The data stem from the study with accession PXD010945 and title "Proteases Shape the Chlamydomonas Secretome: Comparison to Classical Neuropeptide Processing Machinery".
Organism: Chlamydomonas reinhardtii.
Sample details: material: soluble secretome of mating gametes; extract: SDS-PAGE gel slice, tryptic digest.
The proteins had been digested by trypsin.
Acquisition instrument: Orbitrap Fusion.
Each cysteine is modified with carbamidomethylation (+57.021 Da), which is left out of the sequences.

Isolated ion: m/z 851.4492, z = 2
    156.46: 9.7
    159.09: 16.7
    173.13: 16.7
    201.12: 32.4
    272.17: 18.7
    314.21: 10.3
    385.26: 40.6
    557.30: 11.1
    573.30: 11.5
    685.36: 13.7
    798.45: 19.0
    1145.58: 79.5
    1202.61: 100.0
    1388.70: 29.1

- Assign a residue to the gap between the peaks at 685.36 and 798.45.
  Delta = 113.09; match: leucine or isoleucine (L/I) (residue mass 113.08).

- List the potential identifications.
    SIIWGPSYLNADIPR [0.99]

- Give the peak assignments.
  y2 272.17
y3 385.26
y6 685.36
y7 798.45
y10 1145.58
y10++ 573.30
y12 1388.70
b2 201.12
b3 314.21
b5 557.30
b11 1202.61
a2 173.13
W immonium 159.09

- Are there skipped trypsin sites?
  There are none.